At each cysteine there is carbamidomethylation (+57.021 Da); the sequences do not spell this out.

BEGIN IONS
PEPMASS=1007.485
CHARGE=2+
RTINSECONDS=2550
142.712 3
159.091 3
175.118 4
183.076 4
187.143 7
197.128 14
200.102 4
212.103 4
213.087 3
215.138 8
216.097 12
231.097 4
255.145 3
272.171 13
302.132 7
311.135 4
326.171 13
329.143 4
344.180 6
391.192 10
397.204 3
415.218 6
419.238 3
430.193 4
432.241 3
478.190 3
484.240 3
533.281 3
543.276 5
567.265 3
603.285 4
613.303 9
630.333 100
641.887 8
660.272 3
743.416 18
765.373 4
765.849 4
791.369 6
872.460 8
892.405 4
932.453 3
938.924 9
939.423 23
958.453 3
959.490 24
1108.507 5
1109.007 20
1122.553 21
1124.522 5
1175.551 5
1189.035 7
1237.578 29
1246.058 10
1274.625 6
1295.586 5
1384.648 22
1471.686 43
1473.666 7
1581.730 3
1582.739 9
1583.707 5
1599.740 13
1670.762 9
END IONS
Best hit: LTEAQSFDYSEIPNFPR (0.99)
Formula: C91H132N22O30; Monoisotopic mass: 2012.9480 Da; Matched intensity: 68%; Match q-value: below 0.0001; Source protein: Purine nucleoside phosphorylase (PNP, A0A8C0MLT7); Taxon: Canis lupus
Explained peaks:
mz,ion
175.12,y1
187.14,a2
197.13,b2-H2O
200.10,int. AQ
212.10,int. PN
213.09,int. TE-H2O
215.14,b2
216.10,int. QS
231.10,int. TE
255.15,y2-NH3
272.17,y2
302.13,int. TEA
311.14,int. EAQ-H2O
326.17,b3-H2O
329.14,int. EAQ
344.18,b3
397.20,b4-H2O
415.22,b4
419.24,y3
430.19,int. TEAQ
478.19,int. QSFD
533.28,y4
543.28,b5
613.30,y5-NH3
630.33,y5
743.42,y6
791.37,y13-H2O++
872.46,y7
892.41,b8
959.49,y8
1122.55,y9
1237.58,y10
1471.69,y12
1581.73,y13-H2O
1599.74,y13
1670.76,y14

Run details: Biological source: Canis lupus lupus. Sample details: material: periodontal ligament stem cells. Cleavage enzyme: trypsin. The peptides were measured on Q Exactive.